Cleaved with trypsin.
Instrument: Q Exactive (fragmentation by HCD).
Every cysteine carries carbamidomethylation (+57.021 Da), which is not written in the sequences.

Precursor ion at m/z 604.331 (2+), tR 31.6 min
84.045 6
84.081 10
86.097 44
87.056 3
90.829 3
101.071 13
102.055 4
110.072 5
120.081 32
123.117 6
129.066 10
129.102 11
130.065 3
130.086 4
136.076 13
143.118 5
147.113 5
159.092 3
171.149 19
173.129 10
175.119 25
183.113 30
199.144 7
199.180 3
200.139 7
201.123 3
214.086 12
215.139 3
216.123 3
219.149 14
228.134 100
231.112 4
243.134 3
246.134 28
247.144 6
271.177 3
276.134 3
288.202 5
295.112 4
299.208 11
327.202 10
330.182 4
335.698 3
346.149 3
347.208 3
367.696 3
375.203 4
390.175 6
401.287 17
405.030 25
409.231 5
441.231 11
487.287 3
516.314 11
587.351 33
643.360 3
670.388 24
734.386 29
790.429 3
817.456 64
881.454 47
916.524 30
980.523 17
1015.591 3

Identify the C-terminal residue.
R = arginine.

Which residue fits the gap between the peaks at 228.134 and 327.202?
A difference of 99.068 is observed; it matches valine (V), residue mass 99.068.

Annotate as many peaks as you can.
b3 at 228.134 | y7 at 881.454 | imm L/I at 86.097 | imm F at 120.081 | y6 at 734.386 | y1 at 175.119 | int VV-CO at 171.149 | y8 at 980.523 | y3 at 401.287 | int VF-CO at 219.149 | a2 at 101.071 | a4 at 299.208 | y4 at 516.314 | y7(2+) at 441.231 | b2 at 129.066 | b4 at 327.202 | int VV at 199.144 | a3 at 200.139 | int VF at 247.144 | y2 at 288.202 | y2-NH3 at 271.177 | y6(2+) at 367.696

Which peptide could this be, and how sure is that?
GAVVFMSDLIR
Reliability: confident

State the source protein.
Hypoxanthine phosphoribosyltransferase (hprT, F4LRC2, Tepidanaerobacter acetatoxydans), residues 45 to 55.